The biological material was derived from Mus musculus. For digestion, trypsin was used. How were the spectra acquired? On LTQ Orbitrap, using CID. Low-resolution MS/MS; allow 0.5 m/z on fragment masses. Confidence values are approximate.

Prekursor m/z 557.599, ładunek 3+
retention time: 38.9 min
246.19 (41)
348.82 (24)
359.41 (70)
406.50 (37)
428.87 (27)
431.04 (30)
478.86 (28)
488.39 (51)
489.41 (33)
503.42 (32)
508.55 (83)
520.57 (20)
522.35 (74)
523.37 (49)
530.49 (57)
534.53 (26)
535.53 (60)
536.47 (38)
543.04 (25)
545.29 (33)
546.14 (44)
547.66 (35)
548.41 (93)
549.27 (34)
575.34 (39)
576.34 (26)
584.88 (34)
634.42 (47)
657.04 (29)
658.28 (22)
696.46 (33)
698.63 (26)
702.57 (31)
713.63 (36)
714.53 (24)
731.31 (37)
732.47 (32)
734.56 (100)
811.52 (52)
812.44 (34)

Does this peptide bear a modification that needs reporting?
Yes. Reportable: propionamide on C9.

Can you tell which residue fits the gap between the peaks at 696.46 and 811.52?
The gap is 115.06, which matches aspartate (D), residue mass 115.03.

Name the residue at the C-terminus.
That is arginine (R).

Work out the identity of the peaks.
- 246.19: y2
- 359.41: y3
- 522.35: y4
- 696.46: y5
- 348.82: y5(2+)
- 811.52: y6
- 406.50: y6(2+)
- 731.31: b6
- 431.04: b7(2+)
- 488.39: b8(2+)
- 575.34: b9(2+)
- 657.04: b10(2+)
- 713.63: b11(2+)
- 812.44: y6 iso1

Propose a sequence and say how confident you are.
1. KPVDQYEDC[Propionamide]YLAR (prob. 0.90)